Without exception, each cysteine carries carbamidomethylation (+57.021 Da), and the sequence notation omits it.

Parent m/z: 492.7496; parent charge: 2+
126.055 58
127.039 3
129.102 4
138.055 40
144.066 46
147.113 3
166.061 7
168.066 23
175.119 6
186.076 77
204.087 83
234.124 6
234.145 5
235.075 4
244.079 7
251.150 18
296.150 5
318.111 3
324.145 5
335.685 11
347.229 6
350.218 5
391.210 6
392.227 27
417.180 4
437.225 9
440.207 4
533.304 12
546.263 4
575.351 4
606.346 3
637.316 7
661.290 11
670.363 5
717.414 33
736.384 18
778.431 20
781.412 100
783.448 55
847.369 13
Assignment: M(ox)STVLSK and O-linked sugar of composition HexNAc1 (+203.079 Da), position not fixed by the fragments
Est. probability: 90%
Neutral mass: 983.485 Da
Marked peaks:
147.113,y1 +K
234.145,y2 +S
347.229,y3 +L
235.075,b2 +M(ox)S
129.102,y1-H2O
318.111,b3-H2O
417.180,b4-H2O
138.055,oxonium HexNAc fragment
144.066,oxonium HexNAc fragment
168.066,oxonium HexNAc-2H2O
186.076,oxonium HexNAc-H2O
204.087,oxonium HexNAc
391.210,Y0(2+)
781.412,Y0

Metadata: The sample was prepared from Homo sapiens. Conditions of this sample: strain: OVCAR-3; material: total cell lysate; genotype: COSMC knockout (SimpleCell); medium: RPMI 1640 with 10% fetal calf serum; health: ovarian cancer; extract: VVA lectin weak affinity chromatography Tn-glycopeptide enrichment. The sample was digested using trypsin. Measured on Orbitrap Fusion (HCD).